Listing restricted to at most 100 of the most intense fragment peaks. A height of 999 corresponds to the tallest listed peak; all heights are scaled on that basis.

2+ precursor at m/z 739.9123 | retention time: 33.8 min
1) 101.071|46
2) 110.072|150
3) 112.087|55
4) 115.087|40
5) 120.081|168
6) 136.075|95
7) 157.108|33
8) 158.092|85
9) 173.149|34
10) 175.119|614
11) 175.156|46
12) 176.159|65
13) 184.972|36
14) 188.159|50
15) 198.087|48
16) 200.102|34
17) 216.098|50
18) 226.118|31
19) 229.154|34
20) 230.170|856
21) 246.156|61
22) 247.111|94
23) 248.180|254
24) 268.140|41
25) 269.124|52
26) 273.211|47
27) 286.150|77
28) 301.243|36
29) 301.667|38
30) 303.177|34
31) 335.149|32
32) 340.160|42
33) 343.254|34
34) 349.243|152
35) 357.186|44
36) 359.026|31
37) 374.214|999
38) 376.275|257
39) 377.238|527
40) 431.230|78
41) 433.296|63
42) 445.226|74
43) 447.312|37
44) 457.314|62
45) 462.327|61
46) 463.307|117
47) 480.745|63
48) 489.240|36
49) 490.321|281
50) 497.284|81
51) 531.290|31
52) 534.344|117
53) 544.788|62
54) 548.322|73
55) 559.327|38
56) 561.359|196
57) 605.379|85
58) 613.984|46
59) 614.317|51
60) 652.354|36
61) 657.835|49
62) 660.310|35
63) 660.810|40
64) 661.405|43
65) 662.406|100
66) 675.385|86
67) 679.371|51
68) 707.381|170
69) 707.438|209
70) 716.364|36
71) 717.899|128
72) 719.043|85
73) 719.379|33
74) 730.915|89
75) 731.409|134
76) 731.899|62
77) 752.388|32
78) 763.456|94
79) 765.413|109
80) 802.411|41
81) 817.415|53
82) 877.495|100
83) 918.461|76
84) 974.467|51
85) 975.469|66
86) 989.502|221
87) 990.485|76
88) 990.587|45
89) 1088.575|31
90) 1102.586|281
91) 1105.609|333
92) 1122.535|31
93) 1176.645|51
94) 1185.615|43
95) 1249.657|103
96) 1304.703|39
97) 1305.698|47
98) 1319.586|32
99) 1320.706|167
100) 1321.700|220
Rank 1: [TMT6plex]-FIATTNLDAQR [near certain, 99%]
Modified residues: a TMT 6/10/11-plex tag on the N-terminus | Precursor error: +0.6 ppm | Intensity explained: 55% | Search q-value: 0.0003 | Observed mass: 1477.810 Da | Residues whose order the peaks leave open: none
Interpreted peaks:
101.07 → imm. Q
112.09 → imm. R-NH3
120.08 → imm. F
157.11 → y1-H2O
158.09 → y1-NH3
175.12 → y1
198.09 → int TN-H2O
200.10 → int AQ
216.10 → int TN
230.17 → intact tag
286.15 → y2-NH3
301.67 → y5++
303.18 → y2
349.24 → a1
357.19 → y3-NH3
374.21 → y3
377.24 → b1
462.33 → a2
489.24 → y4
490.32 → b2
561.36 → b3
662.41 → b4
716.36 → y6
763.46 → b5
817.42 → y7
877.50 → b6
918.46 → y8
989.50 → y9
990.59 → b7
1088.58 → b8-NH3
1102.59 → y10
1105.61 → b8
1176.65 → b9
1304.70 → b10
1305.70 → b10 13C

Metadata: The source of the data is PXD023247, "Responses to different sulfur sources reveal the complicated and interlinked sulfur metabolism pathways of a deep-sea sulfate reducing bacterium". Material from Oceanidesulfovibrio marinus was analysed. Experimental condition: run type: fraction series; strain: CS1; material: cells. Peptides were generated by digestion with trypsin. Run on Q Exactive Plus, fragmented with HCD.